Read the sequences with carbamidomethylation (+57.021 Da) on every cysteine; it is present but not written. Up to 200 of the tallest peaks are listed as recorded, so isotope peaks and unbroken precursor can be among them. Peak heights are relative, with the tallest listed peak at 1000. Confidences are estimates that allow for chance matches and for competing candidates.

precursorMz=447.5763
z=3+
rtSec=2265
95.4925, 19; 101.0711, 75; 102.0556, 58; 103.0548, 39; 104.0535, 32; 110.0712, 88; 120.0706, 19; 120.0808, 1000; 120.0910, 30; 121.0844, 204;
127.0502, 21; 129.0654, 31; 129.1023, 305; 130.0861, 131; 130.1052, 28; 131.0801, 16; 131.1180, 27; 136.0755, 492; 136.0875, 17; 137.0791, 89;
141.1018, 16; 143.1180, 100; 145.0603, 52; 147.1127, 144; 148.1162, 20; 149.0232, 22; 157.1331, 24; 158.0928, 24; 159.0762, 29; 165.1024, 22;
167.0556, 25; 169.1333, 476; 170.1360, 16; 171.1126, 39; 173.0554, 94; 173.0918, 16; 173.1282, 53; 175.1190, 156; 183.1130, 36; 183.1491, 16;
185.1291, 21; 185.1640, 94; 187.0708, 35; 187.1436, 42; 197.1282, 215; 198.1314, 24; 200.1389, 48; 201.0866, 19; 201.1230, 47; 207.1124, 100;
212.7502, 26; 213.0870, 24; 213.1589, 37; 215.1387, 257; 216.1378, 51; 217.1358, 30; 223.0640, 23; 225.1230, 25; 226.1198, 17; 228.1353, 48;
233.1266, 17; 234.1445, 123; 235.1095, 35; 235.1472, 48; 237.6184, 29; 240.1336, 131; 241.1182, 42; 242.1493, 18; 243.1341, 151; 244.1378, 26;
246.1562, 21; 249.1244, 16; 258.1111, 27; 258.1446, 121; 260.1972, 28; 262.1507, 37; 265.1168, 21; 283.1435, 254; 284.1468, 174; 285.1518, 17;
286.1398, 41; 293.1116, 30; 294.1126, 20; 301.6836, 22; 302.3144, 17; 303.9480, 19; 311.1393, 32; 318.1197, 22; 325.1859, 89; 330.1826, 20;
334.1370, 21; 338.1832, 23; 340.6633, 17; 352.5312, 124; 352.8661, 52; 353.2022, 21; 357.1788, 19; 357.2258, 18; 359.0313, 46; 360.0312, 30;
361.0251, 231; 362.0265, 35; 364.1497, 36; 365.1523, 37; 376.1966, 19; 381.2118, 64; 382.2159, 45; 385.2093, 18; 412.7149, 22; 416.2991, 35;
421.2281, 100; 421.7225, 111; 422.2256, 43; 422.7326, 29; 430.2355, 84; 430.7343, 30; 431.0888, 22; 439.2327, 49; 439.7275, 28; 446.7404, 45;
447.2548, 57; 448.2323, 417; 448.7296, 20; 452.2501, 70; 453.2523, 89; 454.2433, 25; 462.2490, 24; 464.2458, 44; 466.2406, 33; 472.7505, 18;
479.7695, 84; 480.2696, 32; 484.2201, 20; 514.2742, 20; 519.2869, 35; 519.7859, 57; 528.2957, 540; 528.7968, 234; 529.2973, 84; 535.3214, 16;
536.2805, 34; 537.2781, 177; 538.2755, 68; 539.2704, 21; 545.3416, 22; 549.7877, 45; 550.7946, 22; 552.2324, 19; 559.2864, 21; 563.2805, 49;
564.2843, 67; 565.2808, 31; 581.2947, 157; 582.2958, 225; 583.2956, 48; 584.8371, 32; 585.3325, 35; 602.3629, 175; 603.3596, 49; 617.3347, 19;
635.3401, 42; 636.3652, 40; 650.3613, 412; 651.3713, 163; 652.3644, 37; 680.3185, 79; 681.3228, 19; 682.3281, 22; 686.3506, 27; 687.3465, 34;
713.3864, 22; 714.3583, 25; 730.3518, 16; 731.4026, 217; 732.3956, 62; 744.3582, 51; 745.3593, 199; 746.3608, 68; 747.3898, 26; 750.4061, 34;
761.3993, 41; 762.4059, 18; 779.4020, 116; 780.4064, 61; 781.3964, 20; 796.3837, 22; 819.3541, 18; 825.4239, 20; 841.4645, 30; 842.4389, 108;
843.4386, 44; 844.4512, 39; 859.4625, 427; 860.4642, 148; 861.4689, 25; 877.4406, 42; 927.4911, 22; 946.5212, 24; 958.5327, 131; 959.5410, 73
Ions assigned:
101.07 Q immonium
102.06 E immonium
129.10 y1-H2O+
130.09 y1-NH3+
130.11 y1-H2O+ isotope
145.06 a2+
147.11 y1+
148.12 y1+ isotope
173.06 b2+
200.14 y3-NH3++
258.14 a3+
260.20 y2+
286.14 b3+
301.68 y5++
325.19 internal PVQ
352.53 y9+++
352.87 y9+++ isotope
353.20 y9+++ 2nd isotope
357.18 internal VQE
416.30 y3+
421.23 y7-H2O++
421.72 y7-NH3++
422.23 y7-NH3++ isotope
430.24 y7++
430.73 y7++ isotope
464.25 b5-H2O+
479.77 y8++
480.27 y8++ isotope
519.29 y9-H2O++
519.79 y9-NH3++
528.30 y9++
528.80 y9++ isotope
529.30 y9++ 2nd isotope
545.34 y4+
584.84 y10++
585.33 y5-NH3+
602.36 y5+
731.40 y6+
796.38 b8+
842.44 y7-NH3+
843.44 y7-NH3+ isotope
859.46 y7+
860.46 y7+ isotope
861.47 y7+ 2nd isotope
958.53 y8+
959.54 y8+ isotope
Putative peptide: N(+0.98)GLPVQEGERLK (98%)
Precursor error: -1.9 ppm
Intensity explained: 30%
Precursor neutral mass: 1339.707 Da

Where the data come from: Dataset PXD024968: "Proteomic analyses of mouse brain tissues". Taxon: Mus musculus. Protein cleavage by trypsin. MS/MS on Q Exactive HF, fragmentation by HCD.